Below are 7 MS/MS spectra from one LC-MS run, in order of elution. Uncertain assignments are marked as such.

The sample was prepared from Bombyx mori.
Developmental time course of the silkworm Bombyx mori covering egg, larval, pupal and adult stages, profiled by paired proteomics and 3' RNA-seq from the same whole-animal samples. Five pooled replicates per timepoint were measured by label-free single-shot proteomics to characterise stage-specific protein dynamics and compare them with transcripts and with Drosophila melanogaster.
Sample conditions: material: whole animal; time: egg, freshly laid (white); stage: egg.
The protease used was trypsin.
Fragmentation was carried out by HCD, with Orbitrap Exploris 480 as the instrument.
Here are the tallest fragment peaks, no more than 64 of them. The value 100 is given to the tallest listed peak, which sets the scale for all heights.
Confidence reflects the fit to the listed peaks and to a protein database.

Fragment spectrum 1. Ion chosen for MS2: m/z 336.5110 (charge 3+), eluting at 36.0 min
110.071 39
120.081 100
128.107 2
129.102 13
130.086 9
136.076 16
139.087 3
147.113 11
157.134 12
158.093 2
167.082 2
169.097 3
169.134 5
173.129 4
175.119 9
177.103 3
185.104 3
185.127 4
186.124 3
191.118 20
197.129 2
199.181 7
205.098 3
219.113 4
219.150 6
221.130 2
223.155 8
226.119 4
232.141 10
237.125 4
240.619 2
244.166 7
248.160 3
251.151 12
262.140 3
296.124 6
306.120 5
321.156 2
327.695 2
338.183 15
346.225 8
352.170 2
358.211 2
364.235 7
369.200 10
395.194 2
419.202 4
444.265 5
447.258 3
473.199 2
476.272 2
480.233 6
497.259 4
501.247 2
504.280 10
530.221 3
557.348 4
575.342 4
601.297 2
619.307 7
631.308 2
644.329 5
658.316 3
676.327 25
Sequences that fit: {"LAFGDGK[Carbamidomethyl]DK": 0.75}
Ions assigned: 147.113 is y(1), 262.140 is y(2), 447.258 is y(3), 504.280 is y(4), 619.307 is y(5), 676.327 is y(6), 185.127 is b(2), 129.102 is y(1)-H2O, 130.086 is y(1)-NH3, 601.297 is y(5)-H2O, 658.316 is y(6)-H2O, 157.134 is a(2), 473.199 is DGK[Carbamidomethyl]D internal, 120.081 is imm. F

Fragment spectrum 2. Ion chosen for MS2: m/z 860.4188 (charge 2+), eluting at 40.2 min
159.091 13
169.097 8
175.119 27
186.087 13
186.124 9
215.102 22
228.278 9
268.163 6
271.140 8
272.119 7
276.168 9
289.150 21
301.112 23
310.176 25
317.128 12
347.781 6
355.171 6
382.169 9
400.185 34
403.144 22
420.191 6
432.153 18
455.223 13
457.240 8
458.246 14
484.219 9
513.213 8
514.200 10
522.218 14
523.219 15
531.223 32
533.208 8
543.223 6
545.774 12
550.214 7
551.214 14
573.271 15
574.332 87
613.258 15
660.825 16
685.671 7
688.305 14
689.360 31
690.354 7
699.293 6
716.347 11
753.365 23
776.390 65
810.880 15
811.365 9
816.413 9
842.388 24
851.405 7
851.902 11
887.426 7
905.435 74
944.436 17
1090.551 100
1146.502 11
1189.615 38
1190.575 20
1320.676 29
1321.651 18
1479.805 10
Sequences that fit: {"VDGQMVK[Carboxymethyl]ESNGQITR": 0.30}
Ions assigned: 175.119 is y(1), 276.168 is y(2), 574.332 is y(5), 1090.551 is y(9), 545.774 is y(9)²⁺, 1189.615 is y(10), 1320.676 is y(11), 660.825 is y(11)²⁺, 753.365 is y(13)²⁺, 810.880 is y(14)²⁺, 215.102 is b(2), 272.119 is b(3), 400.185 is b(4), 531.223 is b(5), 1146.502 is b(10), 887.426 is y(8)-NH3, 716.347 is y(12)-NH3²⁺, 382.169 is b(4)-H2O, 513.213 is b(5)-H2O, 514.200 is b(5)-NH3, 613.258 is b(6)-NH3, 851.405 is precursor-H2O²⁺, 851.902 is precursor-NH3²⁺, 186.087 is GQ internal, 301.112 is DGQ internal, 317.128 is GQM internal, 432.153 is DGQM internal

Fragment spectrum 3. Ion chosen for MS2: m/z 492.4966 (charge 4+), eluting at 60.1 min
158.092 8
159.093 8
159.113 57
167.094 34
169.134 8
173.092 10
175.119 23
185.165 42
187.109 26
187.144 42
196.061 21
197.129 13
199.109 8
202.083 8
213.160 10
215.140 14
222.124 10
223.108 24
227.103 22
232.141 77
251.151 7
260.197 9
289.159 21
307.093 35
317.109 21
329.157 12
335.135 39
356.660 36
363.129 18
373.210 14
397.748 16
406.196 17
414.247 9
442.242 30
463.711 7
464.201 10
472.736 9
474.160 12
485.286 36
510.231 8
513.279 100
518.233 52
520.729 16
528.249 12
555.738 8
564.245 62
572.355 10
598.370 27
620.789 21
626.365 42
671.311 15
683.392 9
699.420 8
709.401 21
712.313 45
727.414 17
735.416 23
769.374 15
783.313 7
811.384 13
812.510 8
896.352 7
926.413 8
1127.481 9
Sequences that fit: {"RDGLALTLSNDVH[Carbamidomethyl]GNDGR": 0.75}
Ions assigned: 175.119 is y(1), 232.141 is y(2), 518.233 is y(5), 712.313 is y(6), 356.660 is y(6)²⁺, 811.384 is y(7), 406.196 is y(7)²⁺, 926.413 is y(8), 463.711 is y(8)²⁺, 520.729 is y(9)²⁺, 1127.481 is y(10), 564.245 is y(10)²⁺, 620.789 is y(11)²⁺, 671.311 is y(12)²⁺, 329.157 is b(3), 442.242 is b(4), 513.279 is b(5), 626.365 is b(6), 727.414 is b(7), 158.092 is y(1)-NH3, 555.738 is y(10)-NH3²⁺, 709.401 is b(7)-H2O, 414.247 is a(4), 485.286 is a(5), 598.370 is a(6), 699.420 is a(7), 187.144 is LT-CO internal, 197.129 is LT-H2O internal, 202.083 is SN internal, 215.140 is LT internal, 317.109 is SND internal

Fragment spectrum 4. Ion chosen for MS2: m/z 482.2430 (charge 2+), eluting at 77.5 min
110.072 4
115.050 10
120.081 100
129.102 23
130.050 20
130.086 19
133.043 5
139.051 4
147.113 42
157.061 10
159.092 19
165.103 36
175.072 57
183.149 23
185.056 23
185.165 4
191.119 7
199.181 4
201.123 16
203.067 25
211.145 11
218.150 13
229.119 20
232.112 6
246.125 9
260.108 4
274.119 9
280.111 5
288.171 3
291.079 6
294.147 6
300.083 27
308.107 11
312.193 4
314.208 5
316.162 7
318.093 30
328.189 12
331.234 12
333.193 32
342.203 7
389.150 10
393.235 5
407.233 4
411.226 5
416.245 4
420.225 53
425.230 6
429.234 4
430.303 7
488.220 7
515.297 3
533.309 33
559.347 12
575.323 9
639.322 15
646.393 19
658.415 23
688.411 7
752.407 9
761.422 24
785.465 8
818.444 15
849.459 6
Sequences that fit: {"N[Deamidated]SDLISWK": 0.98}
Chemical formula: C43H66N10O15 | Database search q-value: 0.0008
Ions assigned: 147.113 is y(1), 333.193 is y(2), 420.225 is y(3), 533.309 is y(4), 646.393 is y(5), 761.422 is y(6), 203.067 is b(2), 318.093 is b(3), 129.102 is y(1)-H2O, 130.086 is y(1)-NH3, 515.297 is y(4)-H2O, 185.056 is b(2)-H2O, 300.083 is b(3)-H2O, 175.072 is a(2), 201.123 is IS internal, 229.119 is DL internal, 246.125 is SW-CO internal, 274.119 is SW internal, 314.208 is LIS internal, 342.203 is DLI internal, 429.234 is SDLI internal, 159.092 is imm. W

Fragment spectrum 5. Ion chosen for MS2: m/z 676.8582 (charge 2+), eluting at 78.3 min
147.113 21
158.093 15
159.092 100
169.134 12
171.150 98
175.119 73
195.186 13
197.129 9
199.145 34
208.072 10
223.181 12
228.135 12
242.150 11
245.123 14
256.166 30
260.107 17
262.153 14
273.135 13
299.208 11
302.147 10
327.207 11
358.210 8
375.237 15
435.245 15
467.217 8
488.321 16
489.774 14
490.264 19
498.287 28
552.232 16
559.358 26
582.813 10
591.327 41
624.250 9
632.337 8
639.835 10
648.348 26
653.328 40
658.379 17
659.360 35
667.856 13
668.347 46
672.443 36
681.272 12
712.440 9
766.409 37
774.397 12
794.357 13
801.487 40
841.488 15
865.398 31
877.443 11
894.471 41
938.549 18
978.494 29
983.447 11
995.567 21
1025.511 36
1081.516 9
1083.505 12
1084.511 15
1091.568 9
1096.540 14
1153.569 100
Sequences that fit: {"GNWH[Carbamidomethyl]ELAILSR": 0.75}
Ions assigned: 175.119 is y(1), 262.153 is y(2), 375.237 is y(3), 488.321 is y(4), 559.358 is y(5), 672.443 is y(6), 801.487 is y(7), 995.567 is y(8), 498.287 is y(8)²⁺, 591.327 is y(9)²⁺, 648.348 is y(10)²⁺, 552.232 is b(4), 681.272 is b(5), 794.357 is b(6), 865.398 is b(7), 1091.568 is b(9), 158.093 is y(1)-NH3, 245.123 is y(2)-NH3, 358.210 is y(3)-NH3, 489.774 is y(8)-NH3²⁺, 582.813 is y(9)-NH3²⁺, 639.835 is y(10)-NH3²⁺, 667.856 is precursor-H2O²⁺, 668.347 is precursor-NH3²⁺, 624.250 is NWH[Carbamidomethyl]E internal, 159.092 is imm. W

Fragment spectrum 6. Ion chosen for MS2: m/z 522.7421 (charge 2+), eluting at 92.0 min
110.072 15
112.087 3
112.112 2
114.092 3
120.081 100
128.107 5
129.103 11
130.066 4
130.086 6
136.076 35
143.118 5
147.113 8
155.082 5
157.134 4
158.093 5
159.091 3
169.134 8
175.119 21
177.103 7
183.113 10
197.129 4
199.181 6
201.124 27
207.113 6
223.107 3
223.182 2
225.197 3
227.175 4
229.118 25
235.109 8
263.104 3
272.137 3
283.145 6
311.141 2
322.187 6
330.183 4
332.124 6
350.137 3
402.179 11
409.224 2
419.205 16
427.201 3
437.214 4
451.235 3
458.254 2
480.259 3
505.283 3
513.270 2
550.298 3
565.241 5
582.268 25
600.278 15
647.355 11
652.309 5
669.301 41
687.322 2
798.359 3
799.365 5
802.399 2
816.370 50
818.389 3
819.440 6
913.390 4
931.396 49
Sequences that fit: {"IDFSYFD[Dehydrated]R": 0.90}
Chemical formula: C50H65N11O14
Ions assigned: 175.119 is y(1), 272.137 is y(2), 419.205 is y(3), 582.268 is y(4), 669.301 is y(5), 816.370 is y(6), 931.396 is y(7), 229.118 is b(2), 158.093 is y(1)-NH3, 402.179 is y(3)-NH3, 565.241 is y(4)-NH3, 798.359 is y(6)-H2O, 913.390 is y(7)-H2O, 201.124 is a(2), 207.113 is FS-CO internal, 235.109 is FS internal, 263.104 is DF internal, 283.145 is YF-CO internal, 311.141 is YF internal, 332.124 is DFS-H2O internal, 350.137 is DFS internal, 112.087 is imm. R-NH3, 120.081 is imm. F, 136.076 is imm. Y

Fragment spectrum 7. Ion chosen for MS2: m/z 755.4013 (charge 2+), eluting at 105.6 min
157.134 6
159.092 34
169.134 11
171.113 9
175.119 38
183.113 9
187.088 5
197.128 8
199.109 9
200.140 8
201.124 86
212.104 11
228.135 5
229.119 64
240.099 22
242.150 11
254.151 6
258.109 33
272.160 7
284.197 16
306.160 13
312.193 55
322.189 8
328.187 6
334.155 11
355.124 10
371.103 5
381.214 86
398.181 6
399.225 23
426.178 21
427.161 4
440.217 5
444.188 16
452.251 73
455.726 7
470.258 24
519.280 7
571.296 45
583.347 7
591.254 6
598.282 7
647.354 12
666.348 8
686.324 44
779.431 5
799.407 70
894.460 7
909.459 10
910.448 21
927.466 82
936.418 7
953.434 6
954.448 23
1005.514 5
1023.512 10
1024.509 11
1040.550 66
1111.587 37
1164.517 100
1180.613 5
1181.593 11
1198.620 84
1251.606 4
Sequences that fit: {"[Formyl]-GLISALQLDTSAHR": 0.90}
Chemical formula: C64H108N20O22 | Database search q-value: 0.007
Ions assigned: 175.119 is y(1), 571.296 is y(5), 686.324 is y(6), 799.407 is y(7), 927.466 is y(8), 1111.587 is y(10), 199.109 is b(2), 312.193 is b(3), 399.225 is b(4), 470.258 is b(5), 583.347 is b(6), 909.459 is y(8)-H2O, 910.448 is y(8)-NH3, 455.726 is y(8)-NH3²⁺, 647.354 is y(12)-H2O²⁺, 381.214 is b(4)-H2O, 452.251 is b(5)-H2O, 1180.613 is b(12)-H2O, 171.113 is a(2), 284.197 is a(3), 183.113 is IS-H2O internal, 201.124 is IS internal, 229.119 is LD internal, 242.150 is LQ internal, 254.151 is ISA-H2O internal, 272.160 is ISA internal